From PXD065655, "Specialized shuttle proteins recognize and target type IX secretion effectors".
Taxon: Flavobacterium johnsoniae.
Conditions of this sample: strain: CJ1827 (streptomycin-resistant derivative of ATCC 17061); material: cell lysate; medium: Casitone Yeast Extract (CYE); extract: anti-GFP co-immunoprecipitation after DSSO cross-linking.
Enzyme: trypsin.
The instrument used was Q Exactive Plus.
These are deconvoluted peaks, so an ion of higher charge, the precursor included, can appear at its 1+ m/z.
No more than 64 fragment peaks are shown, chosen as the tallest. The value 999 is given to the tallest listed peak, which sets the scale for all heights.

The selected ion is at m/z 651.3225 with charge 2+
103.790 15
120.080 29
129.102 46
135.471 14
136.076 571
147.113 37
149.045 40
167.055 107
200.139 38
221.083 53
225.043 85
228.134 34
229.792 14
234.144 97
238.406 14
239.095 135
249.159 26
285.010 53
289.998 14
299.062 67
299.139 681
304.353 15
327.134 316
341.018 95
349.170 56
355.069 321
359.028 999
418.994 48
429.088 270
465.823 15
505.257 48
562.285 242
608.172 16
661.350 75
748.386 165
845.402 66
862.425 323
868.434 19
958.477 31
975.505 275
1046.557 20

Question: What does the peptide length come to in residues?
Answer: It has 12 residues.

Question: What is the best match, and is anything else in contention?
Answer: YYINSVGGVDSK (near certain, 99%)

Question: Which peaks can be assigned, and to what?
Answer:
129.102 → y1-H2O
136.076 → Y immonium
147.113 → y1
200.139 → internal IN-CO
228.134 → internal IN
234.144 → y2
299.139 → a2
327.134 → b2
349.170 → y3
505.257 → y5
562.285 → y6
661.350 → y7
748.386 → y8
845.402 → y9-NH3
862.425 → y9
958.477 → y10-NH3
975.505 → y10

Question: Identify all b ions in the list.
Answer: b2.

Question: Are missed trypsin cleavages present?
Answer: Missed cleavages: none.